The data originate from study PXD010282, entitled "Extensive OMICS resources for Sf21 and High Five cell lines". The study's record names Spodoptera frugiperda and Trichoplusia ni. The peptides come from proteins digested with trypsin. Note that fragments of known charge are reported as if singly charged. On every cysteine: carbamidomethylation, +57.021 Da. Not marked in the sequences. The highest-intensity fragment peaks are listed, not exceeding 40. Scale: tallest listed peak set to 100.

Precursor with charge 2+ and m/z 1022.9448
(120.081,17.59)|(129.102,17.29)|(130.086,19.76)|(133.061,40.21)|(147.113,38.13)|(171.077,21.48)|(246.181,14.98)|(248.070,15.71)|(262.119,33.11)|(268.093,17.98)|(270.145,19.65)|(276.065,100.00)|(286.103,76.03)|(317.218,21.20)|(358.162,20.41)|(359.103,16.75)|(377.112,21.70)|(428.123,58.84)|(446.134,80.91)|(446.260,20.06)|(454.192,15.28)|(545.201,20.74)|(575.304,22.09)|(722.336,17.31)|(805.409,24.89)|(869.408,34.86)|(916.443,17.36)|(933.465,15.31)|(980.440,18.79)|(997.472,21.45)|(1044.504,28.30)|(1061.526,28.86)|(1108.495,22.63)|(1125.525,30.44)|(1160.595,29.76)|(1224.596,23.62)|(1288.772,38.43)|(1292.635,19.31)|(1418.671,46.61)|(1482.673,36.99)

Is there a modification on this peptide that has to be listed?
Yes, it is modified: oxidation on M12.

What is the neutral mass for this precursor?
The neutral mass is 2043.875 Da, from (m/z − 1.00728) × 2.

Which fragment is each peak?
147.113 y1 +K
246.181 y2 +V
317.218 y3 +A
446.260 y4 +E
575.304 y5 +E
722.336 y6 +M(+15.99)
869.408 y7 +F
997.472 y8 +Q
1125.525 y9 +Q
1224.596 y10 +V
1482.673 y12 +EE
276.065 b2 +DC
377.112 b3 +T
129.102 y1-H2O
130.086 y1-NH3
805.409 y7-CH4SO
933.465 y8-CH4SO
980.440 y8-NH3
1061.526 y9-CH4SO
1108.495 y9-NH3
1160.595 y10-CH4SO
1418.671 y12-CH4SO
359.103 b3-H2O
446.134 b4-H2O
545.201 b5-H2O
248.070 a2
358.162 internal VEE
120.081 Imm-F

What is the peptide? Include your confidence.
{"DCTSVEEVQQFM(+15.99)EEAVK": "almost certain, 99%"}

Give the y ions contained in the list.
y1, y2, y3, y4, y5, y6, y7, y8, y9, y10 and y12.